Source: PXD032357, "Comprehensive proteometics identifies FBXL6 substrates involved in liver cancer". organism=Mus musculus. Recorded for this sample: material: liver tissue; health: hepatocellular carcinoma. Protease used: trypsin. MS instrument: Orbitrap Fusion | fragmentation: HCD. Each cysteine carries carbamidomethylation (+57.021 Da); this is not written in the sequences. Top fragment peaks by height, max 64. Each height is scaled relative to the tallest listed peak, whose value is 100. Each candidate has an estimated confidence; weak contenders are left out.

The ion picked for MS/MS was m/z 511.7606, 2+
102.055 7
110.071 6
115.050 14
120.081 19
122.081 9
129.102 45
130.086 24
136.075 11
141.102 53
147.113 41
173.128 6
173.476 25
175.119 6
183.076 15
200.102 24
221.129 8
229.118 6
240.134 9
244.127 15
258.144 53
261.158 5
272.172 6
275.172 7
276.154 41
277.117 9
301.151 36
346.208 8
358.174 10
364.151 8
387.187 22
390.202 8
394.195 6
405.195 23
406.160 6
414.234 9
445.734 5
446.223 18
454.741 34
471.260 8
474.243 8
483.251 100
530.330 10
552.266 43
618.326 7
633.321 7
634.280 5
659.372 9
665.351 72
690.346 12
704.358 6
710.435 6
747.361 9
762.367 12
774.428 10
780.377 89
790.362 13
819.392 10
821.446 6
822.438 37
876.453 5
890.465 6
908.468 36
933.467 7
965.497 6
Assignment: K[GG]DLFEEK (75%); or K[GG]DIFEEK (25%)
Peak identities for the leading candidate: {"102.06": "imm. E", "120.08": "imm. F", "129.10": "y(1)-H2O", "130.09": "y(1)-NH3", "147.11": "y(1)", "229.12": "int(DL)", "258.14": "y(2)-H2O", "261.16": "int(LF)", "276.15": "y(2)", "277.12": "int(FE)", "301.15": "b(4)-NH3^2", "358.17": "b(2)", "387.19": "y(3)-H2O", "390.20": "int(LFE)", "405.20": "y(3)", "406.16": "int(FEE)", "471.26": "b(3)", "552.27": "y(4)", "618.33": "b(4)", "665.35": "y(5)", "747.36": "b(5)", "762.37": "y(6)-H2O", "780.38": "y(6)"}